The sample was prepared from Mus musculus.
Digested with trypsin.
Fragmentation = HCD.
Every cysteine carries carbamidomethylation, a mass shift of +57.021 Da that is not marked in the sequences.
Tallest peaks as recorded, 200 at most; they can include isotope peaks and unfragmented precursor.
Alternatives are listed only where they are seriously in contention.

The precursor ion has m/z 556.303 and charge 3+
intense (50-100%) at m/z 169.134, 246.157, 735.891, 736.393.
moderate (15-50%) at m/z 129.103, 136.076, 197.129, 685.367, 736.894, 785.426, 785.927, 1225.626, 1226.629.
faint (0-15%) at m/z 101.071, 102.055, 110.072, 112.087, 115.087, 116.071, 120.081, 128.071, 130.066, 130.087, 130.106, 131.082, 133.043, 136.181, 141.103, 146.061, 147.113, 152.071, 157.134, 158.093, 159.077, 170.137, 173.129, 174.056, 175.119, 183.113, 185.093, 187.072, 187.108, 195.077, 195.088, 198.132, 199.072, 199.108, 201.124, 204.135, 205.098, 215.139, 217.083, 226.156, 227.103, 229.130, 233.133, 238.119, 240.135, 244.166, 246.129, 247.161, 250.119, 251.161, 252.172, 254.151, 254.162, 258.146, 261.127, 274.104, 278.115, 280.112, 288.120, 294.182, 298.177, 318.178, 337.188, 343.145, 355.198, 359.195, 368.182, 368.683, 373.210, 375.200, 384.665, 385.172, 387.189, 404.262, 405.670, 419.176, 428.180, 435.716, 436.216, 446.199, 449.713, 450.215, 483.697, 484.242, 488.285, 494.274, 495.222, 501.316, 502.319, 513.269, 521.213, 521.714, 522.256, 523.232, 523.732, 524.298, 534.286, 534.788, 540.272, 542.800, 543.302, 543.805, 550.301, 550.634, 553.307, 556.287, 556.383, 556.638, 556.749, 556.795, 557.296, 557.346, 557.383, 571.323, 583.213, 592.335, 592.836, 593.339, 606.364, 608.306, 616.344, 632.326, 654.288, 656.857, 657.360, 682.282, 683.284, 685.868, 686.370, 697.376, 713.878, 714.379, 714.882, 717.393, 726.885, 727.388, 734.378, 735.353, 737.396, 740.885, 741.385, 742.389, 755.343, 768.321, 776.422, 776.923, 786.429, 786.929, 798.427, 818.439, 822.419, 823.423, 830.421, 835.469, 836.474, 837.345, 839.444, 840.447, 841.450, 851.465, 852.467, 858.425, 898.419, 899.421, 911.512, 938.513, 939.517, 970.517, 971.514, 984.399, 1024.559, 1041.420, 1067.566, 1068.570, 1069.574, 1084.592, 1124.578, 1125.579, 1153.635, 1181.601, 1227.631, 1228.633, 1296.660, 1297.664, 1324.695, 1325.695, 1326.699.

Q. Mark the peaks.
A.
m/z 175.119: y1+ +R
m/z 246.157: y2+ +A
m/z 571.323: y5+ +PLD
m/z 494.274: y8++ +PRY
m/z 1084.592: y9+ +P
m/z 542.800: y9++
m/z 592.335: y10++ +V
m/z 656.857: y11++ +E
m/z 685.367: y12++ +G
m/z 735.891: y13++ +T
m/z 785.426: y14++ +V
m/z 197.129: b2+ +PV
m/z 298.177: b3+ +T
m/z 355.198: b4+ +G
m/z 484.242: b5+ +E
m/z 158.093: y1-NH3+
m/z 229.130: y2-NH3+
m/z 553.307: y5-H2O+
m/z 970.517: y8-NH3+
m/z 1067.566: y9-NH3+
m/z 534.286: y9-NH3++
m/z 726.885: y13-H2O++
m/z 776.422: y14-H2O++
m/z 337.188: b4-H2O+
m/z 169.134: a2+
m/z 550.301: precursor-H2O+++
m/z 131.082: internal TG-CO
m/z 159.077: internal TG
m/z 173.129: internal VT-CO
m/z 183.113: internal VT-H2O
m/z 187.072: internal GE
m/z 201.124: internal VT
m/z 240.135: internal VTG-H2O
m/z 254.162: internal PR
m/z 258.146: internal VTG
m/z 288.120: internal TGE
m/z 294.182: internal VPP
m/z 387.189: internal VTGE
m/z 742.389: internal PRYPLD
m/z 102.055: immonium E
m/z 112.087: immonium R-NH3
m/z 136.076: immonium Y
m/z 170.137: a2+ iso1
m/z 198.132: b2+ iso1
m/z 247.161: y2+ iso1
m/z 534.788: y9-NH3++ iso1
m/z 543.302: y9++ iso1
m/z 543.805: y9++ iso2
m/z 550.634: precursor-H2O+++ iso1
m/z 592.836: y10++ iso1
m/z 593.339: y10++ iso2
m/z 657.360: y11++ iso1
m/z 685.868: y12++ iso1
m/z 686.370: y12++ iso2
m/z 727.388: y13-H2O++ iso1
m/z 736.393: y13++ iso1
m/z 736.894: y13++ iso2
m/z 737.396: y13++ iso3
m/z 776.923: y14-H2O++ iso1
m/z 785.927: y14++ iso1
m/z 786.429: y14++ iso2
m/z 786.929: y14++ iso3
m/z 971.514: y8-NH3+ iso1
m/z 1068.570: y9-NH3+ iso1
m/z 1069.574: y9-NH3+ iso2

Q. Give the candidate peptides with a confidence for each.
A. PVTGEVPPRYPLDAR (prob. 0.99)

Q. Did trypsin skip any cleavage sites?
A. Missed cleavage count: 1; located after R9.